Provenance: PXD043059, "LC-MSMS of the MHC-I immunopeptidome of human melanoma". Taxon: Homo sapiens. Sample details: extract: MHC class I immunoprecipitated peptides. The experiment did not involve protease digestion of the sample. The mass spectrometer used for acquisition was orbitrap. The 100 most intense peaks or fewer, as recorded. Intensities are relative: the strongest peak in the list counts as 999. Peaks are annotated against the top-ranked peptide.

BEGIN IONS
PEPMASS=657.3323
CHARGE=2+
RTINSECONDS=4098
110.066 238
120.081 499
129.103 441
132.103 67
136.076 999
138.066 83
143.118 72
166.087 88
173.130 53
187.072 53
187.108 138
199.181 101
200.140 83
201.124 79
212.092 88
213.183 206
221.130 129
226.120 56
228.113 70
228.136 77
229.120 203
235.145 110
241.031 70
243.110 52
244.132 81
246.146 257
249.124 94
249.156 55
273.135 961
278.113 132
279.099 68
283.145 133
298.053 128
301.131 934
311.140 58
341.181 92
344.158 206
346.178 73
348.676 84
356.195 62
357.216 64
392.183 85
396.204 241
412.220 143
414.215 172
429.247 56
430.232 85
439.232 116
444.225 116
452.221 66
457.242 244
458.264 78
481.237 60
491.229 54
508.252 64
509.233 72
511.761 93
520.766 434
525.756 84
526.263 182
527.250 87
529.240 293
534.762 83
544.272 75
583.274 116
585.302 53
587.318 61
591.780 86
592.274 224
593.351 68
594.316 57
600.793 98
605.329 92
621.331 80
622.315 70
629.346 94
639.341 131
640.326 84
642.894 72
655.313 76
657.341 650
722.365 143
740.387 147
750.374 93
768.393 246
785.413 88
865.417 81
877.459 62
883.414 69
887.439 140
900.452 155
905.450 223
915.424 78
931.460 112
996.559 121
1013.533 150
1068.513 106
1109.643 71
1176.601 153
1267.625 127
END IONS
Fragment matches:
F immonium 120.081
y(1) 132.103
Y immonium 136.076
int. TF-CO 221.130
y(2)-H2O 228.136
y(2)-NH3 229.120
int. DK 244.132
y(2) 246.146
int. TF 249.124
a(2) 273.135
int. YN 278.113
int. FY-CO 283.145
b(2) 301.131
int. FY 311.140
int. LDK 357.216
y(3)-NH3 392.183
b(3)-H2O 396.204
b(3) 414.215
b(7)-H2O 2+ 444.225
int. LDKT 458.264
b(8)-H2O 2+ 525.756
b(4) 529.240
b(8) 2+ 534.762
b(9)-NH3 2+ 583.274
b(9) 2+ 591.780
b(6)-H2O 740.387
y(6)-NH3 768.393
y(6) 785.413
a(7) 877.459
y(7)-NH3 883.414
b(7)-H2O 887.439
y(7) 900.452
b(7) 905.450
y(8) 1013.533
b(8) 1068.513
y(9) 1176.601
Best match: HYLDKTFYNL (firm, 99%)
Mods: none | Monoisotopic mass: 1312.6452 Da | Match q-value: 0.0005 | Source protein: WASH complex subunit 4 (WASHC4, Q2M389) | Organism: Homo sapiens | Observed mass: 1312.650 Da | Residues the ladder does not order: K5-F7